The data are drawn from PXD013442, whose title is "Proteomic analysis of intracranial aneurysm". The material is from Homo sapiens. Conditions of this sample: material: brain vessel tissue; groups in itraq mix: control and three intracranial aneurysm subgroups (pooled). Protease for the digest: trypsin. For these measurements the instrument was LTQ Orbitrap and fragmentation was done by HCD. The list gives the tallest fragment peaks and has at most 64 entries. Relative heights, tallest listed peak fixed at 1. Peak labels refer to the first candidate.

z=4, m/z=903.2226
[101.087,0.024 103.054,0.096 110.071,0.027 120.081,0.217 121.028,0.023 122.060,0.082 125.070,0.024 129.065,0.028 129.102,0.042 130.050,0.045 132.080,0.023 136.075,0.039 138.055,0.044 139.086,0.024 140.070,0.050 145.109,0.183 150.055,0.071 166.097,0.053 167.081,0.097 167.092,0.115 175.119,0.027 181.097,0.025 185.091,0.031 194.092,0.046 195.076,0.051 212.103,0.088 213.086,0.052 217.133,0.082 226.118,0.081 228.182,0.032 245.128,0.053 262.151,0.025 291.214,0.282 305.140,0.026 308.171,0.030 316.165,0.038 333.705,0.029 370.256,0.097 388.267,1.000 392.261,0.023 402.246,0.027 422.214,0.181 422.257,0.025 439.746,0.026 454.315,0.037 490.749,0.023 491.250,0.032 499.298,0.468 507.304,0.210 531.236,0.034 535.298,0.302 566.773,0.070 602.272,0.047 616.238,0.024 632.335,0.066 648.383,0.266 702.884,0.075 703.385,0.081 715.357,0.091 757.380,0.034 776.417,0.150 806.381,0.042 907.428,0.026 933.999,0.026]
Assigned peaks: 291.214 = y1 +K(itraq4); 388.267 = y2 +P; 632.335 = y4 +DE; 806.381 = y5 +C(pam); 907.428 = y6 +T; 566.773 = y8(2+) +PQ; 308.171 = b1 +(itraq4)-Y; 422.214 = b2 +N; 535.298 = b3 +I; 648.383 = b4 +L; 702.884 = b9(2+); 776.417 = b10(2+) +F; 933.999 = b13(2+) +PFA; 370.256 = y2-18; 499.298 = y3-18; 507.304 = a3; 217.133 = int FP-28; 226.118 = int PQ; 245.128 = int FP; 316.165 = int PFA; 402.246 = int EK(itraq4); 616.238 = int PQTC(pam)D; 757.380 = int PEK(itraq4)EE; 120.081 = imm(F); 136.075 = imm(Y); 145.109 = intact tag; 703.385 = b9(2+) 13C
Suggested sequence: (itraq4)-YNILPEK(itraq4)EEFPFALGVQTLPQTC(pam)DEPK(itraq4), probability 75%
Precursor neutral mass: 3608.861 Da